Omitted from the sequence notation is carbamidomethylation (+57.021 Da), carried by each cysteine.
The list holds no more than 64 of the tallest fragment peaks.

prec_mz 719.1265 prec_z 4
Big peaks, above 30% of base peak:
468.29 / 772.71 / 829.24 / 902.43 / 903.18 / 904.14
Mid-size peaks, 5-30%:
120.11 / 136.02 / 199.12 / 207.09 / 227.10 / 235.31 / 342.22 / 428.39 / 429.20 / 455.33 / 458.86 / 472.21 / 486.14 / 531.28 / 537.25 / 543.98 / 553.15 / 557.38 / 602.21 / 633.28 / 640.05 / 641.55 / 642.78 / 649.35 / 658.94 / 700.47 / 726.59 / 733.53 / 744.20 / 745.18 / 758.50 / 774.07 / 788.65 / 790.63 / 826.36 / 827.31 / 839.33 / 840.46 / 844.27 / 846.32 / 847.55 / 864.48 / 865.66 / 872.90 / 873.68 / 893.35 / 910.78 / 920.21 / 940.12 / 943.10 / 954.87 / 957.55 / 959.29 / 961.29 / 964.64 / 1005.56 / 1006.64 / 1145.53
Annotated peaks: 428.39 y3 | 700.47 y12^2+ | 744.20 y13^2+ | 772.71 y14^2+ | 829.24 y15^2+ | 553.15 y15^3+ | 902.43 y16^2+ | 602.21 y16^3+ | 959.29 y17^2+ | 1145.53 y21^2+ | 472.21 b4 | 844.27 b8 | 957.55 b9 | 227.10 b2-NH3 | 826.36 b8-H2O | 839.33 y23^3+ or b16^2+ | 120.11 imm(F)
Sequences that fit:
- QDDLLSGDLIFLGSDSHPPLLPDRPR, probability 99%
Molecular formula: C127H201N35O41 | Precursor error: +1.7 ppm | Intensity explained: 34% | Backbone bonds with an ion: 10 of 25 | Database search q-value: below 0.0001 | From protein: Gap junction beta-5 protein (GJB5, O95377)

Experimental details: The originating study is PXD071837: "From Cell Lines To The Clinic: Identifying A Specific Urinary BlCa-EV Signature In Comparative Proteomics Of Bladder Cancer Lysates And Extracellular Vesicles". Sample source (organism): Homo sapiens. The protease used was trypsin. MS2 spectra: HCD, acquired on Orbitrap Eclipse. Fragment tolerance: 0.5 m/z.